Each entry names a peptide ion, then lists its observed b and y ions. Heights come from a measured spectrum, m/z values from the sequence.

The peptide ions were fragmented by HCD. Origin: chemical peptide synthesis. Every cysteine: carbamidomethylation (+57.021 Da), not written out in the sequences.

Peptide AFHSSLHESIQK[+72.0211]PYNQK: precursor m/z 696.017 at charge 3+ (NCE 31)
[147.113] 60 y1; [219.113] 6 b2; [275.171] 5 y2; [325.169] 4 y5 2+;
[356.172] 18 b3; [389.214] 57 y3; [390.693] 8 b7 2+; [443.204] 4 b4;
[455.214] 35 b8 2+; [489.256] 6 y7 2+; [498.730] 40 b9 2+; [530.236] 2 b5;
[552.278] 2 y4; [555.272] 5 b10 2+; [643.320] 23 b6; [649.330] 100 y5;
[719.360] 1 b12 2+; [722.365] 17 y11 2+; [778.907] 2 y12 2+; [780.379] 7 b7;
[822.423] 15 y13 2+; [849.446] 23 y6; [865.939] 10 y14 2+; [909.421] 5 b8;
[934.469] 9 y15 2+; [977.505] 32 y7; [1090.589] 4 y8; [1109.537] 4 b10;
[1177.621] 4 y9; [1237.596] 8 b11; [1306.664] 3 y10

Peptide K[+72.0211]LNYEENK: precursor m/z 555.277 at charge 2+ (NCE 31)
[147.113] 43 y1; [261.156] 32 y2; [296.160] 1 b4 2+; [314.207] 31 b2;
[390.198] 17 y3; [428.250] 19 b3; [482.225] 1 b7 2+; [519.241] 11 y4;
[591.314] 6 b4; [682.304] 33 y5; [720.356] 2 b5; [796.347] 100 y6;
[849.399] 2 b6; [909.431] 30 y7; [963.442] 1 b7

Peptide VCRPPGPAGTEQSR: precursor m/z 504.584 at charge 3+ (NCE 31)
[175.119] 48 y1; [195.608] 2 y3 2+; [260.106] 9 b2; [262.151] 18 y2;
[305.660] 2 b5 2+; [310.654] 3 y5 2+; [334.171] 9 b6 2+; [339.164] 11 y6 2+;
[382.697] 9 b7 2+; [390.210] 8 y3; [416.207] 11 b3; [418.216] 25 b8 2+;
[423.209] 24 y8 2+; [500.246] 13 y10 2+; [513.260] 11 b4; [519.252] 27 y4;
[548.773] 12 y11 2+; [625.801] 3 b12 2+; [626.823] 51 y12 2+; [667.334] 55 b6;
[669.317] 45 b13 2+; [677.321] 47 y6; [706.839] 100 y13 2+; [748.358] 18 y7;
[764.387] 13 b7; [835.424] 4 b8; [845.411] 6 y8; [892.446] 2 b9;
[902.433] 7 y9; [999.485] 4 y10; [1096.538] 13 y11

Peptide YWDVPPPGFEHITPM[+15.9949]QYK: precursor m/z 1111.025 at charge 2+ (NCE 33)
[147.113] 7 y1; [310.176] 6 y2; [350.150] 33 b2; [438.235] 4 y3;
[465.177] 100 b3; [564.245] 4 b4; [682.323] 23 y5; [683.827] 3 y11 2+;
[732.353] 14 y12 2+; [780.879] 47 y13 2+; [783.371] 15 y6; [829.406] 62 y14 2+;
[896.455] 5 y7; [1033.514] 9 y8; [1162.556] 3 y9; [1366.646] 3 y11;
[1438.679] 5 b12; [1463.699] 23 y12; [1539.727] 3 b13; [1560.752] 16 y13;
[1657.804] 25 y14

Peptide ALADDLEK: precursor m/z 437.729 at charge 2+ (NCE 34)
[147.113] 17 y1; [185.128] 34 b2; [256.166] 1 b3; [276.155] 23 y2;
[389.239] 16 y3; [504.266] 21 y4; [619.293] 23 y5; [690.330] 100 y6;
[803.415] 7 y7

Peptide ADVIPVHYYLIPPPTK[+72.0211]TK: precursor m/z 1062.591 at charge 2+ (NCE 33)
[147.113] 3 y1; [187.071] 2 b2; [248.160] 5 y2; [286.140] 21 b3;
[399.224] 5 b4; [448.277] 5 y3; [496.277] 5 b5; [595.345] 1 b6;
[646.377] 11 y5; [732.404] 5 b7; [743.430] 24 y6; [765.422] 2 y12 2+;
[840.483] 100 y7; [863.482] 2 y14 2+; [895.467] 7 b8; [953.567] 6 y8;
[1058.531] 9 b9; [1066.651] 2 y9; [1171.615] 12 b10; [1229.714] 4 y10;
[1284.699] 13 b11; [1392.777] 3 y11; [1529.836] 2 y12; [1725.957] 2 y14

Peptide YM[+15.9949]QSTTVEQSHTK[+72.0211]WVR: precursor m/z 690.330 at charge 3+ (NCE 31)
[175.119] 100 y1; [274.187] 29 y2; [311.106] 76 b2; [439.165] 20 b3;
[449.748] 10 y6 2+; [460.267] 34 y3; [493.264] 11 y7 2+; [557.294] 11 y8 2+;
[621.815] 29 y9 2+; [660.383] 24 y4; [671.349] 24 y10 2+; [721.873] 24 y11 2+;
[728.292] 2 b6; [761.430] 80 y5; [772.397] 52 y12 2+; [815.913] 43 y13 2+;
[879.942] 37 y14 2+; [898.489] 39 y6; [953.460] 7 y15 2+; [956.403] 2 b8;
[985.521] 40 y7; [1084.462] 2 b9; [1113.580] 31 y8; [1242.623] 50 y9;
[1341.691] 9 y10; [1442.739] 4 y11; [1543.786] 4 y12; [1630.818] 1 y13